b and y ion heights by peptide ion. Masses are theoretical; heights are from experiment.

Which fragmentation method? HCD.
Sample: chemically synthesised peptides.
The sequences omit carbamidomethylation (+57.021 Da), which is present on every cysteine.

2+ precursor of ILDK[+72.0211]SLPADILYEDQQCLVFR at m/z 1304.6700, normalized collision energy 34
(175.119,89) (y(1))
(227.175,63) (b(2))
(322.187,94) (y(2))
(342.202,66) (b(3))
(421.256,53) (y(3))
(534.340,35) (y(4))
(542.318,44) (b(4))
(629.350,100) (b(5))
(742.435,23) (b(6))

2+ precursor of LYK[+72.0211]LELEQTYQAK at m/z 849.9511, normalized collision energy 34
(147.113,14) (y(1))
(218.150,21) (y(2))
(277.155,22) (b(2))
(346.208,17) (y(3))
(477.271,100) (b(3))
(509.272,31) (y(4))
(590.355,7) (b(4))
(610.320,31) (y(5))
(719.397,5) (b(5))
(738.378,20) (y(6))
(867.421,40) (y(7))
(980.505,44) (y(8))
(1109.547,75) (y(9))
(1222.631,74) (y(10))
(1422.747,24) (y(11))
(1585.811,3) (y(12))

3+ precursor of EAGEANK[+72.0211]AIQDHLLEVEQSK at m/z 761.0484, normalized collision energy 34
(147.113,36) (y(1))
(181.605,29) (y(3)²⁺)
(201.087,30) (b(2))
(234.145,59) (y(2))
(258.108,80) (b(3))
(362.203,33) (y(3))
(387.151,8) (b(4))
(473.266,9) (y(8)²⁺)
(491.246,47) (y(4))
(541.796,19) (y(9)²⁺)
(590.314,40) (y(5))
(599.309,15) (y(10)²⁺)
(663.338,28) (y(11)²⁺)
(719.357,52) (y(6))
(719.880,50) (y(12)²⁺)
(755.399,100) (y(13)²⁺)
(832.441,75) (y(7))
(855.457,51) (y(14)²⁺)
(895.950,8) (b(16)²⁺)
(912.479,40) (y(15)²⁺)
(945.525,40) (y(8))
(947.997,59) (y(16)²⁺)
(1012.518,9) (y(17)²⁺)
(1041.029,20) (y(18)²⁺)
(1082.584,43) (y(9))
(1197.611,42) (y(10))
(1325.670,34) (y(11))
(1438.754,29) (y(12))
(1509.791,22) (y(13))

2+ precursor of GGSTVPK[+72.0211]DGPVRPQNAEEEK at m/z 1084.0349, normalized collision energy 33
(147.113,7) (y(1))
(303.130,11) (b(4))
(677.341,12) (y(12)²⁺)
(883.439,100) (y(15)²⁺)
(944.432,12) (y(8))
(1100.533,9) (y(9))
(1353.676,70) (y(12))
(1468.703,10) (y(13))
(1765.871,80) (y(15))

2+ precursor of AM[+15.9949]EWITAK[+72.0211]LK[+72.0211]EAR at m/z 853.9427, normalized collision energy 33
(175.119,100) (y(1))
(219.080,16) (b(2))
(246.156,11) (y(2))
(348.122,19) (b(3))
(375.199,11) (y(3))
(534.202,11) (b(4))
(688.399,9) (y(5))
(748.333,15) (b(6))
(888.515,19) (y(6))
(959.552,24) (y(7))
(1060.600,62) (y(8))
(1173.684,22) (y(9))
(1359.763,16) (y(10))
(1488.806,18) (y(11))

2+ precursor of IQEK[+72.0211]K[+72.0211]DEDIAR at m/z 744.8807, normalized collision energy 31
(175.119,100) (y(1))
(242.150,67) (b(2))
(246.156,34) (y(2))
(359.240,29) (y(3))
(371.193,36) (b(3))
(459.730,6) (y(7)²⁺)
(474.267,22) (y(4))
(559.788,12) (y(8)²⁺)
(571.309,20) (b(4))
(603.310,27) (y(5))
(624.309,1) (y(9)²⁺)
(688.339,9) (y(10)²⁺)
(718.337,45) (y(6))
(886.452,2) (b(6))
(918.453,63) (y(7))
(1118.569,28) (y(8))
(1130.521,2) (b(8))
(1247.611,73) (y(9))

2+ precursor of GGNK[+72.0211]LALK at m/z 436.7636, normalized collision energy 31
(115.050,28) (b(2))
(147.113,100) (y(1))
(229.093,8) (b(3))
(260.197,35) (y(2))
(322.721,1) (y(5)²⁺)
(331.234,47) (y(3))
(379.742,17) (y(6)²⁺)
(408.253,8) (y(7)²⁺)
(429.209,15) (b(4))
(444.318,38) (y(4))
(542.293,5) (b(5))
(613.330,7) (b(6))
(644.434,20) (y(5))
(726.414,1) (b(7))
(758.477,22) (y(6))

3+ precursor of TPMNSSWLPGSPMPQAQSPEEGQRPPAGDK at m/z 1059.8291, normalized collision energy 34
(147.113,4) (y(1))
(199.108,14) (b(2))
(319.161,7) (y(3))
(330.148,6) (b(3))
(444.191,15) (b(4))
(487.251,6) (y(5))
(531.223,13) (b(5))
(584.304,34) (y(6))
(618.255,5) (b(6))
(640.815,27) (y(12)²⁺)
(684.331,15) (y(13)²⁺)
(740.405,6) (y(7))
(804.334,14) (b(7))
(896.435,61) (y(17)²⁺)
(917.419,27) (b(8))
(925.485,26) (y(9))
(1010.481,31) (y(19)²⁺)
(1053.997,6) (y(20)²⁺)
(1054.528,22) (y(10))
(1131.034,100) (y(22)²⁺)
(1158.525,6) (b(11))
(1183.570,8) (y(11))
(1187.576,15) (y(23)²⁺)
(1280.616,69) (y(24)²⁺)
(1280.623,69) (y(12))
(1367.648,48) (y(26)²⁺)
(1367.655,48) (y(13))
(1495.714,14) (y(14))
(1566.751,24) (y(15))
(1791.862,33) (y(17))